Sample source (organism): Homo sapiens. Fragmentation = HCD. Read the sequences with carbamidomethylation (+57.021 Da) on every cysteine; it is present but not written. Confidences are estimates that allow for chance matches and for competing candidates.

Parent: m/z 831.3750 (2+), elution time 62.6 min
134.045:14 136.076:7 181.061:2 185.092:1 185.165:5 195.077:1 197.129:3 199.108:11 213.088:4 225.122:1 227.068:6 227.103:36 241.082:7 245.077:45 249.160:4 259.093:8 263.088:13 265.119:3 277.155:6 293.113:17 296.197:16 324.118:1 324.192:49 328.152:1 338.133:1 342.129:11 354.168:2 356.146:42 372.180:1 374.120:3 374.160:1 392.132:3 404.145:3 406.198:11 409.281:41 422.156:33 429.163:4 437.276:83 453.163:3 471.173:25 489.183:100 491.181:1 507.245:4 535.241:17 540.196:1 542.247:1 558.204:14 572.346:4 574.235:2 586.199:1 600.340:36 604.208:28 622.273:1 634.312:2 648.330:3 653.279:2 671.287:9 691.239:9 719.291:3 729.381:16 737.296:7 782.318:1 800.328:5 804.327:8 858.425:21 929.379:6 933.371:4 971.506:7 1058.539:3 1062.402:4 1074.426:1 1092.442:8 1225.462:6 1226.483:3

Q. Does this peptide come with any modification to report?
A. Yes, record cyclisation to pyroglutamate on the N-terminus.

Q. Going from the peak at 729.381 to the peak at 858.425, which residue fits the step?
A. The gap equals 129.044 and corresponds to glutamate (E), which has a residue mass of 129.043.

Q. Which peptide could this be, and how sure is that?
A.
- [Gln->pyro-Glu]-QLVIYEEISDPEED	99%

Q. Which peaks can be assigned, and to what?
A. 489.183: y4, 437.276: b4, 324.192: b3, 245.077: y2-18, 356.146: int. PEE, 409.281: a4, 600.340: b5, 227.103: int. PE, 422.156: int. YEE, 604.208: y5, 471.173: y4-18, 858.425: b7, 535.241: int. IYEE, 293.113: int. YE, 296.197: a3, 729.381: b6, 134.045: y1, 263.088: y2, 406.198: int. IYE, 342.129: int. DPE, 199.108: int. PE-28, 691.239: y6, 804.327: y7, 259.093: int. EE, 971.506: b8, 136.076: immonium Y, 241.082: int. EE-18, 277.155: int. IY, 1225.462: y10, 249.160: int. IY-28, 1062.402: y9, 213.088: int. DP, 429.163: int. SDPE, 933.371: y8, 572.346: a5, 265.119: int. YE-28, 374.120: y3-18, 197.129: a2, 392.132: y3, 404.145: int. YEE-18, 1058.539: b9, 185.092: int. DP-28, 324.118: int. DPE-18, 338.133: int. PEE-18, 225.122: b2, 586.199: y5-18

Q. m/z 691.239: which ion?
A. m/z 691.239 is assigned as y6, that is, the last 6 residues (SDPEED), charge 1+.